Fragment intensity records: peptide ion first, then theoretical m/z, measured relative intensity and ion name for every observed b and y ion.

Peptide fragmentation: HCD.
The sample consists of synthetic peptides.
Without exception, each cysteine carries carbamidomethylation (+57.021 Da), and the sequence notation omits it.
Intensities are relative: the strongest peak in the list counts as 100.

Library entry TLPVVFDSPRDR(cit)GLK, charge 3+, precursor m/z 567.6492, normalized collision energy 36
147.11  54 (y1)
215.14  54 (b2)
260.20  18 (y2)
317.22  89 (y3)
421.75  2 (y7++)
465.26  25 (y8++)
474.30  16 (y4)
522.78  9 (y9++)
596.31  43 (y10++)
614.32  4 (b11++)
645.84  100 (y11++)
695.38  36 (y12++)
743.90  29 (y13++)
842.48  9 (y7)
929.52  20 (y8)
1044.54  16 (y9)
1191.61  23 (y10)
1227.64  4 (b11)
1290.68  9 (y11)

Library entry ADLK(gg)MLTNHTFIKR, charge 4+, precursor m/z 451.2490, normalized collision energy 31
175.12  28 (y1)
187.07  34 (b2)
271.65  6 (b4++)
300.16  8 (b3)
303.21  9 (y2)
332.71  4 (y5++)
337.17  2 (b5++)
339.53  4 (y8+++)
377.22  3 (y9+++)
401.24  35 (y6++)
416.30  11 (y3)
444.24  2 (b7++)
458.26  32 (y7++)
501.61  12 (y11+++)
508.79  100 (y8++)
539.31  14 (y12+++)
542.29  20 (b4)
543.29  8 (b13+++)
563.37  30 (y4)
565.33  81 (y9++)
577.65  2 (y13+++)
630.85  84 (y10++)
664.41  50 (y5)
673.33  17 (b5)
751.92  16 (y11++)
786.42  2 (b6)
801.47  20 (y6)
915.52  8 (y7)
1016.56  7 (y8)
1129.65  2 (y9)

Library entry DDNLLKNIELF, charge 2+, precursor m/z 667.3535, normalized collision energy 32
166.09  100 (y1)
231.06  17 (b2)
279.17  75 (y2)
345.10  59 (b3)
407.21  4 (b7++)
408.21  2 (y3)
458.19  58 (b4)
463.75  5 (b8++)
528.27  3 (b9++)
571.27  33 (b5)
699.37  8 (b6)
763.43  15 (y6)
813.41  41 (b7)
876.52  15 (y7)
926.49  47 (b8)
989.60  3 (y8)
1055.54  58 (b9)
1103.65  1 (y9)
1168.62  7 (b10)

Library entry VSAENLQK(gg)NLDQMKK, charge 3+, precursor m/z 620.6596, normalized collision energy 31
147.11  15 (y1)
187.11  28 (b2)
258.14  2 (b3)
275.21  11 (y2)
387.19  3 (b4)
406.25  6 (y3)
501.23  3 (b5)
534.31  15 (y4)
559.80  4 (y8++)
614.31  3 (b6)
623.83  6 (y9++)
649.33  18 (y5)
680.37  17 (y10++)
737.40  33 (y11++)
762.42  9 (y6)
801.92  25 (y12++)
837.44  58 (y13++)
876.46  23 (y7)
880.95  100 (y14++)
1118.60  18 (y8)
1246.66  10 (y9)

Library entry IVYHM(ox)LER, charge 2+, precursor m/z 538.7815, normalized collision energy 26
175.12  9 (y1)
213.16  26 (b2)
304.16  2 (y2)
351.17  17 (y5++)
376.22  3 (b3)
417.25  4 (y3)
432.71  100 (y6++)
482.24  34 (y7++)
513.28  5 (b4)
564.28  13 (y4)
660.32  2 (b5)
701.34  22 (y5)
773.40  1 (b6)
864.40  55 (y6)
902.44  5 (b7)
963.47  5 (y7)

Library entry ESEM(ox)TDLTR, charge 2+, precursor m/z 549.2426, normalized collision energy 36
175.12  30 (y1)
217.08  10 (b2)
276.17  43 (y2)
376.68  1 (y6++)
389.25  74 (y3)
504.28  71 (y4)
605.33  100 (y5)
752.36  28 (y6)
881.40  9 (y7)
968.44  3 (y8)